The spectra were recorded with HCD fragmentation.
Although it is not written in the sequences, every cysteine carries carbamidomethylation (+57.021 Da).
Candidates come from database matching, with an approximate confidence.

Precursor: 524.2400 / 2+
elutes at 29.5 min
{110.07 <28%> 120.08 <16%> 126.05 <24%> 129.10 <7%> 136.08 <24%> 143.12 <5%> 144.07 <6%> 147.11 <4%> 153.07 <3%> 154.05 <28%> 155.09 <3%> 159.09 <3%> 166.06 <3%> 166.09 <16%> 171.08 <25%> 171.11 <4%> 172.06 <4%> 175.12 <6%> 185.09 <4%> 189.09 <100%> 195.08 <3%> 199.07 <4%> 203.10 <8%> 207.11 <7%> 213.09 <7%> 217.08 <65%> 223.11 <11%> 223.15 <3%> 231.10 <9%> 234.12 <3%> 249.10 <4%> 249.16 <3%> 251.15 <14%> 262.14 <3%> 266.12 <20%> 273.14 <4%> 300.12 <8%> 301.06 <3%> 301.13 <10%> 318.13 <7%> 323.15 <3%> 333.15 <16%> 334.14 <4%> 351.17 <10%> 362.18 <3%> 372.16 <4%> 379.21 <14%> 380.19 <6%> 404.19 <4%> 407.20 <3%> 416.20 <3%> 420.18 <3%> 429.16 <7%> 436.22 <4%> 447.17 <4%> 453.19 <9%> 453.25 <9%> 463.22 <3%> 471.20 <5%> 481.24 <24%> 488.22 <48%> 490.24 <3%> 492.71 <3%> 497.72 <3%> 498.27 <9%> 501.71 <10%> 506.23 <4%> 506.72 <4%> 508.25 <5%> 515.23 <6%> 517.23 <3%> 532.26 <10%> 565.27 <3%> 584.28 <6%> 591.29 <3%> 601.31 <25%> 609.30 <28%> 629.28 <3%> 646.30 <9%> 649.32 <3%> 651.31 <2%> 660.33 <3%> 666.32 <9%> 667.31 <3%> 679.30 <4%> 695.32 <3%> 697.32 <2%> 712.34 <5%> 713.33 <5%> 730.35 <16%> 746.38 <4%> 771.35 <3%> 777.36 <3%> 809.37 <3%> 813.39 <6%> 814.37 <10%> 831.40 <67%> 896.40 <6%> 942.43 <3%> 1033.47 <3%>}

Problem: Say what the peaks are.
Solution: y1+ at 166.09, y2+ at 223.11, y3+ at 351.17, y4+ at 488.22, y5+ at 601.31, y6+ at 730.35, y7+ at 831.40, y7++ at 416.20, b2+ at 217.08, b3+ at 318.13, b4+ at 447.17, b6+ at 697.32, y3-H2O+ at 333.15, y3-NH3+ at 334.14, y4-NH3+ at 471.20, y5-NH3+ at 584.28, y6-H2O+ at 712.34, y6-NH3+ at 713.33, y7-H2O+ at 813.39, y7-NH3+ at 814.37, y7-H2O++ at 407.20, y8-H2O+ at 942.43, b2-H2O+ at 199.07, b3-H2O+ at 300.12, b4-H2O+ at 429.16, b6-H2O+ at 679.30, b7-H2O++ at 404.19, a2+ at 189.09, parent-H2O++ at 515.23, internal-ET-CO at 203.10, internal-ET-H2O at 213.09, internal-IH-CO at 223.15, internal-ET at 231.10, internal-IH at 251.15, internal-HQ at 266.12, internal-HQG at 323.15, internal-EIH-H2O at 362.18, internal-IHQ at 379.21, internal-EIH at 380.19, internal-TEIH at 481.24, internal-EIHQ at 508.25, Imm-H at 110.07, Imm-F at 120.08

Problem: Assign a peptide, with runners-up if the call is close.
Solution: SETEIHQGF
Chance of being right: 0.99

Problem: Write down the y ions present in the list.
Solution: y1, y2, y3, y4, y5, y6 and y7.

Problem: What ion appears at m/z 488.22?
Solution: The peak at m/z 488.22 is y4+: the last 4 residues (HQGF), charge 1+.

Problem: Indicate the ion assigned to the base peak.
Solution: At m/z 189.09: a2+, corresponding to the first 2 residues (SE), charge 1+, minus CO.